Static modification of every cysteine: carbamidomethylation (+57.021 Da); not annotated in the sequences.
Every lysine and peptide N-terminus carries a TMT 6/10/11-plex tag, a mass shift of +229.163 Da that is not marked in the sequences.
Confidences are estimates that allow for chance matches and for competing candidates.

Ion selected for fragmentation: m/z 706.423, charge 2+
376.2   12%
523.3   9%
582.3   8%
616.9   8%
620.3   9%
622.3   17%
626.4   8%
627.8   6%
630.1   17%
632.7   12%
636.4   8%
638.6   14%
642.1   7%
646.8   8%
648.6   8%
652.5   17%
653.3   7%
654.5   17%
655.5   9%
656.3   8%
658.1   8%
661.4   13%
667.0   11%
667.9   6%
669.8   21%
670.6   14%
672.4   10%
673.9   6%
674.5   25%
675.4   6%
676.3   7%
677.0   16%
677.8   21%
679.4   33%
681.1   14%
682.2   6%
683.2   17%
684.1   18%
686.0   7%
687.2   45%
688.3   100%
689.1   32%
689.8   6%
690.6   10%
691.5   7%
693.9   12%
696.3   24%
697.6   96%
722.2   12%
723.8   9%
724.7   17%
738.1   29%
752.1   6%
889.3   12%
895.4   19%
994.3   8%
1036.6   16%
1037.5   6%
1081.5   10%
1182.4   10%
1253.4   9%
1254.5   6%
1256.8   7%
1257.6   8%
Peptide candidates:
- TSVLCVFK	firm, 99%
Calculated mass: 1410.8311 Da | Protein match: YAP1-binding protein 1 (YBP1, P38315) | Protein positions: 531-538 | Neutral mass: 1410.831 Da
Fragment ions:
376.2   12% y1
523.3   9% y2
582.3   8% ?
616.9   8% ?
620.3   9% ?
622.3   17% y3
626.4   8% ?
627.8   6% ?
630.1   17% b4
632.7   12% ?
636.4   8% ?
638.6   14% ?
642.1   7% ?
646.8   8% ?
648.6   8% ?
652.5   17% ?
653.3   7% ?
654.5   17% ?
655.5   9% ?
656.3   8% ?
658.1   8% ?
661.4   13% ?
667.0   11% ?
667.9   6% ?
669.8   21% ?
670.6   14% ?
672.4   10% ?
673.9   6% ?
674.5   25% ?
675.4   6% ?
676.3   7% ?
677.0   16% ?
677.8   21% ?
679.4   33% ?
681.1   14% ?
682.2   6% ?
683.2   17% ?
684.1   18% ?
686.0   7% ?
687.2   45% ?
688.3   100% ?
689.1   32% ?
689.8   6% ?
690.6   10% ?
691.5   7% ?
693.9   12% ?
696.3   24% ?
697.6   96% precursor-H2O++
722.2   12% ?
723.8   9% ?
724.7   17% ?
738.1   29% ?
752.1   6% ?
889.3   12% b6
895.4   19% y5
994.3   8% y6
1036.6   16% b7
1037.5   6% b7 13C
1081.5   10% y7
1182.4   10% ?
1253.4   9% ?
1254.5   6% ?
1256.8   7% ?
1257.6   8% ?

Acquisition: The material is from Saccharomyces cerevisiae. Sample conditions: run type: fraction series; method: TMT 2-plex, multinotch SPS-MS3, Orbitrap Fusion; fraction: fraction 9. Low-resolution MS/MS; allow 0.5 m/z on fragment masses.